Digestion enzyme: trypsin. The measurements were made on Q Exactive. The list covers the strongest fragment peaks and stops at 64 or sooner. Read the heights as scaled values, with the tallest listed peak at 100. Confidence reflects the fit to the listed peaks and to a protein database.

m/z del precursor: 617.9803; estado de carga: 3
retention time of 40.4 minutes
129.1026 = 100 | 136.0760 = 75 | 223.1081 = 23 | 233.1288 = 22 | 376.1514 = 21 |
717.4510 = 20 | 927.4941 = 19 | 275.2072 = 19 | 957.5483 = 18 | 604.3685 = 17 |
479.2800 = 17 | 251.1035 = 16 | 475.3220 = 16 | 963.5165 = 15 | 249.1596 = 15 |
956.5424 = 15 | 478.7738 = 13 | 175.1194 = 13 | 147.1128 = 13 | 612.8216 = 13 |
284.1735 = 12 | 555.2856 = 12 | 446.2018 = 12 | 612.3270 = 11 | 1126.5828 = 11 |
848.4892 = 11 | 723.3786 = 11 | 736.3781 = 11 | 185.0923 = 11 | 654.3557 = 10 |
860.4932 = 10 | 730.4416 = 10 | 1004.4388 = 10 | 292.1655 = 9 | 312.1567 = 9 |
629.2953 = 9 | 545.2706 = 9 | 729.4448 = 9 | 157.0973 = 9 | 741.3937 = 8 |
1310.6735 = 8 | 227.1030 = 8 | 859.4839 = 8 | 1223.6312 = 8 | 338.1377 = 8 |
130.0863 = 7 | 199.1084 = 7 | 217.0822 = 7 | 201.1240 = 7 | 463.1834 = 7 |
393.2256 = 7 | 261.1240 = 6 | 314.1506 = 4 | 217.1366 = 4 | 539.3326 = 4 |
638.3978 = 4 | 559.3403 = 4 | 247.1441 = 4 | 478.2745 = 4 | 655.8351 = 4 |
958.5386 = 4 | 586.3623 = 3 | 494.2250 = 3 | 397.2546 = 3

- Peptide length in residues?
  Number of residues: 15.

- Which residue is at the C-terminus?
  Lysine (K)

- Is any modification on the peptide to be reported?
  The answer is no.

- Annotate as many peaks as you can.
  y1 +K	147.1128
y2 +K	275.2072
y4 +SI	475.3220
y5 +E	604.3685
y6 +L	717.4510
y7 +M	848.4892
y8 +D	963.5165
y9 +Y	1126.5828
y10 +P	1223.6312
y10++	612.3270
y11 +S	1310.6735
y11++	655.8351
b2 +YK	292.1655
b5 +SYS	629.2953
b8 +PYD	1004.4388
y1-H2O	129.1026
y1-NH3	130.0863
y5-H2O	586.3623
y9-NH3++	555.2856
internal SYS	338.1377
internal PYD	376.1514
internal SPYD	463.1834
Imm-Y	136.0760

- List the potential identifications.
  YKSYSPYDMLESIKK, very high

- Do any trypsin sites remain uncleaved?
  2, C-terminal to K2 and K14.